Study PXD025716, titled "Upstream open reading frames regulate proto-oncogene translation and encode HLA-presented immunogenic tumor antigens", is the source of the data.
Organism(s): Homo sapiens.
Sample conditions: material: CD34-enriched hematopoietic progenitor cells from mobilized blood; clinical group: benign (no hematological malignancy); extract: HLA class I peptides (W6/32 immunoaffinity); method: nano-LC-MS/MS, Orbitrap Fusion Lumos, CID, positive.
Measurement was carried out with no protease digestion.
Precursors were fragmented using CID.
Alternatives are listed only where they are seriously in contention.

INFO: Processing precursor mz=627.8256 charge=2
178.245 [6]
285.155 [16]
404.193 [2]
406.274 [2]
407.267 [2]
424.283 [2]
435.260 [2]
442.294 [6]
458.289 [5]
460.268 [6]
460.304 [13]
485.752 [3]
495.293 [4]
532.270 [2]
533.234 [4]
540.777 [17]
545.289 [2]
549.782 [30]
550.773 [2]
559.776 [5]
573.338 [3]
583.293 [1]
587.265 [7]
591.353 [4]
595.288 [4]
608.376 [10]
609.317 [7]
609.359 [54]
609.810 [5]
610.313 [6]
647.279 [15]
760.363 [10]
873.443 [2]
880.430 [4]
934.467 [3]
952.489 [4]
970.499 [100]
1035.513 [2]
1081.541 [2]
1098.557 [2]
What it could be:
- GVQPILNEHTF (firm, 99%)
Molecular formula: C57H87N15O17 | Precursor mass error: -3.0 ppm | Intensity explained: 61% | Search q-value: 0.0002 | Neutral mass: 1253.637 Da
Peak annotations: 404.193 [y3] | 533.234 [y4] | 647.279 [y5] | 760.363 [y6] | 873.443 [y7] | 970.499 [y8] | 485.752 [y8(2+)] | 1098.557 [y9] | 549.782 [y9(2+)] | 285.155 [b3] | 495.293 [b5] | 608.376 [b6] | 545.289 [b10(2+)] | 952.489 [y8-18] | 1081.541 [y9-17] | 540.777 [y9-18(2+)] | 591.353 [b6-17]